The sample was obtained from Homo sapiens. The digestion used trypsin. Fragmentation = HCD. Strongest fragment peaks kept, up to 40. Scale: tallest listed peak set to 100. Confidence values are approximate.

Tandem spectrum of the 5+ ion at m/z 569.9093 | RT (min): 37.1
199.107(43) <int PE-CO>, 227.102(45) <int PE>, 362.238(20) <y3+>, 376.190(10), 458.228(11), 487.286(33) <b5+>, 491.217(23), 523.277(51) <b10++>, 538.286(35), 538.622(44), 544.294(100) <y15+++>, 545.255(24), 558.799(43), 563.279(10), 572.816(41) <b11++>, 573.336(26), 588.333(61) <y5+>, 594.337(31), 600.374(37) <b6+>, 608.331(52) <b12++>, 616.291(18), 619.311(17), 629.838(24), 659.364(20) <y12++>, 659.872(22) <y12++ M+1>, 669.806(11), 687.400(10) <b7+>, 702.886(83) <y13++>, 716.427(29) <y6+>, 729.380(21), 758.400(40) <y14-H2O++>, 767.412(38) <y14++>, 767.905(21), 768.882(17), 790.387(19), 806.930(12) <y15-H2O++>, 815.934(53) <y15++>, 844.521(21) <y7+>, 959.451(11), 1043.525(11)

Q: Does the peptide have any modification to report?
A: No, nothing to report.

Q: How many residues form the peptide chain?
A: Residues: 27.

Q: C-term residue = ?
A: Lysine, written K.

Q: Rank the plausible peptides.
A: KTASVLSKDDVAPESGDTTVKKPESKK
Confidence: confident, 99%

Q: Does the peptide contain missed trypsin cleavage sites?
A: Total missed: 4 (after K1, K8, K21 and K26).

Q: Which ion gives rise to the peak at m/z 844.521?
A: m/z 844.521, ion y7+, the last 7 residues (KKPESKK), charge 1+.

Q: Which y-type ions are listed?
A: y3, y5, y6, y7, y12, y13, y14 and y15.

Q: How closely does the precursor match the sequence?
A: Computed m/z 569.9089, giving +0.7 ppm error.